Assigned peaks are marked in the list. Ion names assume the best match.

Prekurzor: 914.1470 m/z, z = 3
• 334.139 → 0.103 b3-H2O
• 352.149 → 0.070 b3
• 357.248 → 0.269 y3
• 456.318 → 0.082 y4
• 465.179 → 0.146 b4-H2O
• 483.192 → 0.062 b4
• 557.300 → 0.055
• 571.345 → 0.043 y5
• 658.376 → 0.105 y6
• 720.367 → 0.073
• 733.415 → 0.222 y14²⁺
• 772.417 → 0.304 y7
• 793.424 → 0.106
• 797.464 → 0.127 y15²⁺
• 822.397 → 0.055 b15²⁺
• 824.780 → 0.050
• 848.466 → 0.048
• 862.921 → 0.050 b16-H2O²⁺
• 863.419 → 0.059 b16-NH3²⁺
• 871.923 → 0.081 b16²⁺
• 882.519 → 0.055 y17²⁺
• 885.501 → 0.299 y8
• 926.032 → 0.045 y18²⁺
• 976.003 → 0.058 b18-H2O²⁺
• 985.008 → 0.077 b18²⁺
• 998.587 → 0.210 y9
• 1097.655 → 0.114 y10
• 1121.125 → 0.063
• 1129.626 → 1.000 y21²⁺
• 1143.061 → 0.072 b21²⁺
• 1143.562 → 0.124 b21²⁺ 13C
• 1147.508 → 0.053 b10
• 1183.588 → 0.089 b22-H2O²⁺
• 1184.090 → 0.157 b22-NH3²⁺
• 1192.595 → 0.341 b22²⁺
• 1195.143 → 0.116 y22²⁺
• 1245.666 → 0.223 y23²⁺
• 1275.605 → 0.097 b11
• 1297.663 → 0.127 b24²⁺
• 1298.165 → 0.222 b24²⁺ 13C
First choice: SYTMPFYSGLKPN(deam)GVVLINSDVPIK
Certainty: fairly high
Mods: deamidation on N13
Matched intensity: 93%
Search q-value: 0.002
Stretches of unproven order: S1-Y2, P5-Y7, G9-L10, P12-V15, P23-I24

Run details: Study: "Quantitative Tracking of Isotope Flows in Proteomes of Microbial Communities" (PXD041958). Sample details: organism: acid mine drainage microbial community; material: biofilm; time: time point 0; setting: laboratory bioreactor, 40 °C, aerobic. Proteins were proteolysed with trypsin. The instrument in this experiment was LTQ Orbitrap Velos; ions were fragmented by CID.